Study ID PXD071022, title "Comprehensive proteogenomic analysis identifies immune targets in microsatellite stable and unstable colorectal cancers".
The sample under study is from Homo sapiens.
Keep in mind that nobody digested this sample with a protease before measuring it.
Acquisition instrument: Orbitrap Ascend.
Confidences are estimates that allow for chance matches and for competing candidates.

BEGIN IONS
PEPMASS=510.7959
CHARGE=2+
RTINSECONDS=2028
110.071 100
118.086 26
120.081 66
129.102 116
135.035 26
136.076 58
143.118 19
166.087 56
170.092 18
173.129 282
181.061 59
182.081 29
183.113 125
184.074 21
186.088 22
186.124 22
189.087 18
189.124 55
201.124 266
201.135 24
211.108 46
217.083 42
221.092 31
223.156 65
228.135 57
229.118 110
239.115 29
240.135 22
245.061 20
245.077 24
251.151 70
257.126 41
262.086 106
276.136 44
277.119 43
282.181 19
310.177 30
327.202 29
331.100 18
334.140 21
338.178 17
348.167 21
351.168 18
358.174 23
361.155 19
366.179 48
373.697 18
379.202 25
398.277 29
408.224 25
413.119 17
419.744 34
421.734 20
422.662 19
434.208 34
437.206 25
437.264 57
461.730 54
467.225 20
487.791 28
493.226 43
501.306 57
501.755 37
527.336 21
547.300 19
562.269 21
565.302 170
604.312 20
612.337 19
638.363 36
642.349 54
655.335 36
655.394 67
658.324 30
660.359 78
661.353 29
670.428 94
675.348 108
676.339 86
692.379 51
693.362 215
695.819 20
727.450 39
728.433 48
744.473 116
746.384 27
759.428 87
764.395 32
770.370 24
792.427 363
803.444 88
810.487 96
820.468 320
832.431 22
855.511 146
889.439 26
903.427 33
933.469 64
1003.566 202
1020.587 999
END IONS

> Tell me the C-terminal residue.
F, phenylalanine.

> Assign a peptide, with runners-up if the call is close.
- SLKKNVGQF [firm]

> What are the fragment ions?
120.081 immonium F | 166.087 y1 | 173.129 a2 | 183.113 b2-H2O | 201.124 b2 | 276.136 y2-H2O | 277.119 y2-NH3 | 327.202 b6-NH3(2+) | 334.140 y3-NH3 | 338.178 y6-NH3(2+) | 351.168 y3 | 419.744 b8-NH3(2+) | 670.428 b6 | 675.348 y6-NH3 | 692.379 y6 | 727.450 b7 | 803.444 y7-NH3 | 820.468 y7 | 855.511 b8 | 1020.587 prec
Likely also present: EVVQKM[+15.9949]TGL, 2+, precursor 510.77. Ions: 189.124 y2 | 229.118 b2 | 437.206 y4 | 565.302 y5 | 693.362 y6 | 792.427 y7 | 832.431 b7